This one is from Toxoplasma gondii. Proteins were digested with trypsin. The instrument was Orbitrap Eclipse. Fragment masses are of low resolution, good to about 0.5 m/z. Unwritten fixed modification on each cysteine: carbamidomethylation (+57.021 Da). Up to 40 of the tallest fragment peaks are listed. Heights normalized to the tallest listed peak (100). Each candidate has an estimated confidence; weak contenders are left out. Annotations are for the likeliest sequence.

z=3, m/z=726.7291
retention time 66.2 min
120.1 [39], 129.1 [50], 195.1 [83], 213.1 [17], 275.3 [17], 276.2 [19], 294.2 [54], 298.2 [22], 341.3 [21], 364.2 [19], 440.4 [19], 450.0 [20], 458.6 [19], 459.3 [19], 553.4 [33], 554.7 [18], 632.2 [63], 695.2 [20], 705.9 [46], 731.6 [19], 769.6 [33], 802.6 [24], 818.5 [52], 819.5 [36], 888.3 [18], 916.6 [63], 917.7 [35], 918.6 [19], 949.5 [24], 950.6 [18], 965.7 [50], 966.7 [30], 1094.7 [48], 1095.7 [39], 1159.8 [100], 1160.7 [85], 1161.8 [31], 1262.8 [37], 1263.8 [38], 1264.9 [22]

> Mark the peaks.
275.3 → y(2)
731.6 → y(6)
818.5 → y(7)
965.7 → y(8)
1094.7 → y(9)
1262.8 → y(11)
632.2 → y(11)++
341.3 → b(3)
440.4 → b(4)
553.4 → b(5)
769.6 → b(7)
916.6 → b(8)
129.1 → y(1)-H2O
450.0 → b(8)-H2O++
120.1 → Imm-F
917.7 → b(8) isotope
966.7 → y(8) isotope
1095.7 → y(9) isotope

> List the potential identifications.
{"KLVVLSEM(+15.99)PAEFSVDELKK": 0.99}

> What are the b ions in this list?
b3, b4, b5, b7 and b8.